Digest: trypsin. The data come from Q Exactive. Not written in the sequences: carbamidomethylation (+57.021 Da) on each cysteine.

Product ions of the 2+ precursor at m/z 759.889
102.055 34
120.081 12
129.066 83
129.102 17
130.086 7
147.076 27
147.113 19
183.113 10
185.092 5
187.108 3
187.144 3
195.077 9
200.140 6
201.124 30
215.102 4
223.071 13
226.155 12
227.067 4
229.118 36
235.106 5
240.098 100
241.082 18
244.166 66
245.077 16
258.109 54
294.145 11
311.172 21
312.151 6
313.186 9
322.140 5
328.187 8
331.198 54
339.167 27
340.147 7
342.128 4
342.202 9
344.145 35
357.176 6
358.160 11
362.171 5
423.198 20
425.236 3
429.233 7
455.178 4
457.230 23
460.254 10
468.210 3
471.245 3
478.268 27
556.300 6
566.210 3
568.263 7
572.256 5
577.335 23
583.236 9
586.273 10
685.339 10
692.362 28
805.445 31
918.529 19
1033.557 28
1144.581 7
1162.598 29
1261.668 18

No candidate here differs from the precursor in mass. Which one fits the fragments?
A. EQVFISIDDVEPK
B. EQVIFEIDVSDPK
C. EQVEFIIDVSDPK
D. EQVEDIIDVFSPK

Candidate D.

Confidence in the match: 99%
Explained peaks: y1 +K (147.113) | y2 +P (244.166) | y3 +S (331.198) | y4 +F (478.268) | y5 +V (577.335) | y6 +D (692.362) | y7 +I (805.445) | y8 +I (918.529) | y9 +D (1033.557) | y10 +E (1162.598) | y11 +V (1261.668) | b2 +EQ (258.109) | b3 +V (357.176) | y1-H2O (129.102) | y1-NH3 (130.086) | y2-H2O (226.155) | y3-H2O (313.186) | y4-H2O (460.254) | y10-H2O (1144.581) | b2-H2O (240.098) | b2-NH3 (241.082) | b3-H2O (339.167) | b3-NH3 (340.147) | b4-H2O (468.210) | b5-H2O (583.236) | a1 (102.055) | internal SP (185.092) | internal DV-CO (187.108) | internal VE-CO (201.124) | internal DV (215.102) | internal ED-H2O (227.067) | internal VE (229.118) | internal FS (235.106) | internal ED (245.077) | internal IDV (328.187) | internal DII (342.202) | internal VED (344.145) | internal EDI (358.160) | internal DVF (362.171) | internal VEDI (457.230) | internal EDII (471.245) | immonium F (120.081)